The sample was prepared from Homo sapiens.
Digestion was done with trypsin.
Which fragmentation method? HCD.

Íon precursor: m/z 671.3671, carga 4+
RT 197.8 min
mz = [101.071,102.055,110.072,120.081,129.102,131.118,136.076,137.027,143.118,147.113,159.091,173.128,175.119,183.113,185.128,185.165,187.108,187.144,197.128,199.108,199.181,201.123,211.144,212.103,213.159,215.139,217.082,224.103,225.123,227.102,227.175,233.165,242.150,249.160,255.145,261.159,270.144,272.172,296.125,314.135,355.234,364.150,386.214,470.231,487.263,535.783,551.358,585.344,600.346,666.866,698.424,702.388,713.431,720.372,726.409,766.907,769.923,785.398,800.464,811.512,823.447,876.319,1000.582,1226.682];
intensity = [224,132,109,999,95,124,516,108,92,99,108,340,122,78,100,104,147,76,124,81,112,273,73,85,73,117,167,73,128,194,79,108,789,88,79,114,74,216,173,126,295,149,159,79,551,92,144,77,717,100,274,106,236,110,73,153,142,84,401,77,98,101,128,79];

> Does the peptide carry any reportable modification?
Yes. To be listed: oxidation on M10.

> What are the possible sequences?
LQLPVFLQQM[Oxidation]QNPESLSILTNPR
Confidence: 99%

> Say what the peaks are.
175.119 y1, 272.172 y2, 386.214 y3, 487.263 y4, 600.346 y5, 713.431 y6, 800.464 y7, 1000.582 y9, 1226.682 y11, 242.150 b2, 355.234 b3, 551.358 b5, 698.424 b6, 811.512 b7, 255.145 y2-NH3, 470.231 y4-NH3, 225.123 b2-NH3, 666.866 precursor-H2O^4+, 173.128 int. SL-CO, 183.113 int. SL-H2O, 187.144 int. LT-CO, 197.128 int. PV, 199.108 int. PE-CO, 199.181 int. IL-CO, 201.123 int. SL, 211.144 int. LP, 212.103 int. NP, 215.139 int. LT, 217.082 int. ES, 227.102 int. PE, 227.175 int. IL, 233.165 int. FL-CO, 261.159 int. FL, 296.125 int. PES-H2O, 314.135 int. PES, 585.344 int. PVFLQ, 101.071 imm Q, 102.055 imm E, 120.081 imm F

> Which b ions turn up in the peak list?
b2, b3, b5, b6 and b7.

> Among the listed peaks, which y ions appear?
y1, y2, y3, y4, y5, y6, y7, y9 and y11.